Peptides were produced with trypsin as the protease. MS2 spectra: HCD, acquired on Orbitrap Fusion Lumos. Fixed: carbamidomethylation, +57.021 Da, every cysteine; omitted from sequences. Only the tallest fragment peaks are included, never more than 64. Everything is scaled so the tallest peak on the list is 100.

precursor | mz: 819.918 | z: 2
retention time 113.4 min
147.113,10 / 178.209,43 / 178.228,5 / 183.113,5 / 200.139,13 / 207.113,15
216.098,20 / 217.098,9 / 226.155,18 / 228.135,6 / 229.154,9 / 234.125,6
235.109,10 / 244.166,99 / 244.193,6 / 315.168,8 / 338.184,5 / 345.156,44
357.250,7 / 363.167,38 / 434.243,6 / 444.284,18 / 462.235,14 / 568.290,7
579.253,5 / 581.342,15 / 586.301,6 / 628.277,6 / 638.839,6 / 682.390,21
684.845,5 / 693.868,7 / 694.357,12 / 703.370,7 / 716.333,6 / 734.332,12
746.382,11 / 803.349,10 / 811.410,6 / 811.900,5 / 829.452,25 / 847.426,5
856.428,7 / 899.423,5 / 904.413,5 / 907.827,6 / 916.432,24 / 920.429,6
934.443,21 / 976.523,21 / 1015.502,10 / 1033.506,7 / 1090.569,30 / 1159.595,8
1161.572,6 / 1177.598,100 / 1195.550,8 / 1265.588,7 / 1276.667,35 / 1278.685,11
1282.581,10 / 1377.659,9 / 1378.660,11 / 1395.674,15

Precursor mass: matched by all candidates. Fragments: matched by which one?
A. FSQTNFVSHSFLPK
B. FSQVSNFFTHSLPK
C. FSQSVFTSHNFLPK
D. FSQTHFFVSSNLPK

The answer is B, FSQVSNFFTHSLPK. In terms of matched b and y ions, the counts are 10 for A, 19 for B, 11 for C and 10 for D.

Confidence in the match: secure, 99%
Fragment matches:
ion	m/z
y10	1177.598
y2	244.166
b3-H2O	345.156
b3	363.167
y11	1276.667
y9	1090.569
y7	829.452
y6	682.390
y8	976.523
internal SQ	216.098
y2-H2O	226.155
y4	444.284
a2	207.113
y5	581.342
b12	1395.674
b4	462.235
internal QV-CO	200.139
y12-NH3++	694.357
y13++	746.382
b12-NH3	1378.660
b11	1282.581
b2	235.109
y1	147.113
b12-H2O	1377.659
b2-H2O	217.098
y10-H2O	1159.595
internal SQV	315.168
b10	1195.550
y12-H2O++	693.868
y3	357.250
internal QV	228.135
precursor-NH3++	811.410
a4	434.243
y11++	638.839
internal HSL	338.184